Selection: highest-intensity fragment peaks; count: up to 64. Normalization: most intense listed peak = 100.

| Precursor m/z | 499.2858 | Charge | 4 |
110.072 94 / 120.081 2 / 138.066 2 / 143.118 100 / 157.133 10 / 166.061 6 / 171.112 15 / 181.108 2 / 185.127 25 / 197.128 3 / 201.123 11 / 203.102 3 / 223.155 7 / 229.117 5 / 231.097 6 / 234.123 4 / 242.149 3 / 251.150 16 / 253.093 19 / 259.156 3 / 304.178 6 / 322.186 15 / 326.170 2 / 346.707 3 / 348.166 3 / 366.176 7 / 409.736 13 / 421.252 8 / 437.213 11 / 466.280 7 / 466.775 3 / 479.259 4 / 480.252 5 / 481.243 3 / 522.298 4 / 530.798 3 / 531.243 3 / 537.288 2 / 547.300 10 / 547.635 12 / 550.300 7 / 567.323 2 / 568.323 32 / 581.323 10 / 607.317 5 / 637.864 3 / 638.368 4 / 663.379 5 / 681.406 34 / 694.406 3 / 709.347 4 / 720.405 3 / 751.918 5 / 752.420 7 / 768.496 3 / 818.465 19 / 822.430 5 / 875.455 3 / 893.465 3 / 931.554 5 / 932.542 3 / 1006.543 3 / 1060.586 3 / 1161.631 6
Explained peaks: 185.127: y1+; 322.186: y2+; 421.252: y3+; 568.323: y4+; 681.406: y5+; 818.465: y6+; 409.736: y6++; 931.554: y7+; 466.280: y7++; 1060.586: y8+; 530.798: y8++; 1161.631: y9+; 581.323: y9++; 637.864: y10++; 694.406: y11++; 751.918: y12++; 547.300: y13+++; 171.112: b2+; 242.149: b3+; 607.317: b6+; 720.405: b7+; 143.118: a2+; 201.123: internal DI-CO; 203.102: internal TE-CO; 223.155: internal LH-CO; 229.117: internal DI; 231.097: internal TE; 251.150: internal LH; 253.093: internal HD; 366.176: internal LHD; 437.213: internal ALHD; 479.259: internal LHDI; 481.243: internal TEIH; 110.072: immonium H; 120.081: immonium F; 547.635: y13+++ M+1; 638.368: y10++ M+1; 752.420: y12++ M+1
Candidate: GLALHDILTEIHLFVHR(+10) [confident, 99%]
Modified residues: a heavy SILAC label on R17
Intensity explained: 84%
Bond coverage: 15 of 16
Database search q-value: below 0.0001
Species: Homo sapiens
Measured neutral mass: 1993.114 Da
Order not fixed by the main ion series: G1-L2

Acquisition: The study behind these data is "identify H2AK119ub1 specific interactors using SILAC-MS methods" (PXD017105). Sampled organism(s): Homo sapiens. The sample: strain: HEK293T; material: nuclear extract pull-down; extract: mononucleosome pull-down, in-gel digest; bait: H2AK119ub1 mononucleosome and unmodified H2A mononucleosome mixed. For digestion, trypsin was used. Fragmentation: HCD; instrument: Q Exactive.